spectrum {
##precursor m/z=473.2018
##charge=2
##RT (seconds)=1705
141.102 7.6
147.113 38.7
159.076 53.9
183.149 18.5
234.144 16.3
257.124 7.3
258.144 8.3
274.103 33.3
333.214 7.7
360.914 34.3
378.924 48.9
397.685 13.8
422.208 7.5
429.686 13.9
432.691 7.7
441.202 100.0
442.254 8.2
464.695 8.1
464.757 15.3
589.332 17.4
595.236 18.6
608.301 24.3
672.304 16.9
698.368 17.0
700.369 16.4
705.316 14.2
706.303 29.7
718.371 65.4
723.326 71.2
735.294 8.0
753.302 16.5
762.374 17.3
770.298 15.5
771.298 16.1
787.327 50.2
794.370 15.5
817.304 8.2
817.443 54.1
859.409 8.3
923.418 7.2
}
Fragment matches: y1+ +K = 147.113, y3+ +M[+15.9949]Q = 422.208, y5+ +VE[+21.9819] = 672.304, y6+ +D = 787.327, y7++ +A = 429.686, b2+ +SA = 159.076, b3+ +D = 274.103, y2-NH3+ = 258.144, y5-CH4SO+ = 608.301, y6-CH4SO+ = 723.326, y6-NH3+ = 770.298, y7-CH4SO+ = 794.370, y7-CH4SO++ = 397.685, b7-CH4SO+ = 735.294, precursor-CH4SO++ = 441.202
Sequence: SADVEM[+15.9949]QK with a sodium ion in place of a proton (+21.982 Da); the site is not settled
Reliability: 0.90
Neutral mass: 944.389 Da

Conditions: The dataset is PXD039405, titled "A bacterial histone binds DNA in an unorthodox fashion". Experimental condition: organism: Bdellovibrio bacteriovorus; material: cells; extract: whole cell extract; method: Q Exactive, HCD, 120 min gradient. Digestion enzyme: trypsin. Spectra were acquired by HCD fragmentation.